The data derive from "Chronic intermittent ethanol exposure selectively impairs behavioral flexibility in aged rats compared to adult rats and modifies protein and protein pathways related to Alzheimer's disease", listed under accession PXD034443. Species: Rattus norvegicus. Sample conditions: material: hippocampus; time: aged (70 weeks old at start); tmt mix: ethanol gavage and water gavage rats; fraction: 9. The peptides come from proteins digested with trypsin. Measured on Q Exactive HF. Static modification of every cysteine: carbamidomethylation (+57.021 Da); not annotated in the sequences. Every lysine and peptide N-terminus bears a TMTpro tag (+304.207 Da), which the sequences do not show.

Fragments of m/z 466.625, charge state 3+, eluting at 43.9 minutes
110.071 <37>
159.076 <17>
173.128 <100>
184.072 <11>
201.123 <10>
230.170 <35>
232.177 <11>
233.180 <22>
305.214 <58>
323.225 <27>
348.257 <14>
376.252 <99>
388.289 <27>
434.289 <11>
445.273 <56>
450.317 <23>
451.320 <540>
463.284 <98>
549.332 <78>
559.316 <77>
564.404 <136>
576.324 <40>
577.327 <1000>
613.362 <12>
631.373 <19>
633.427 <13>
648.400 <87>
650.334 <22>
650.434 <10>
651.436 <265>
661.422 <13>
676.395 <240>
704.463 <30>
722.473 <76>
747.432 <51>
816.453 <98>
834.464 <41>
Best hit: ASNVASIK
Assignment confidence: high
Also possible: -
Chemical formula: C49[13C]14H110N12[15N]4O18
Cleavages seen: 7 of 7
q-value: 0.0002
Source protein: Dystonin (Dst, A0A8I5ZQD4)
Species: Rattus norvegicus
Order not shown by the fragments: none
Marked peaks:
mz,ion
451.320,y1
564.404,y2
651.436,y3
722.473,y4
376.252,b1
463.284,b2
577.327,b3
676.395,b4
747.432,b5
834.464,b6
434.289,y1-17
633.427,y3-18
704.463,y4-18
445.273,b2-18
559.316,b3-18
816.453,b6-18
348.257,a1
549.332,a3
648.400,a4
159.076,internal AS
173.128,internal SI-28
201.123,internal SI
305.214,cleaved tag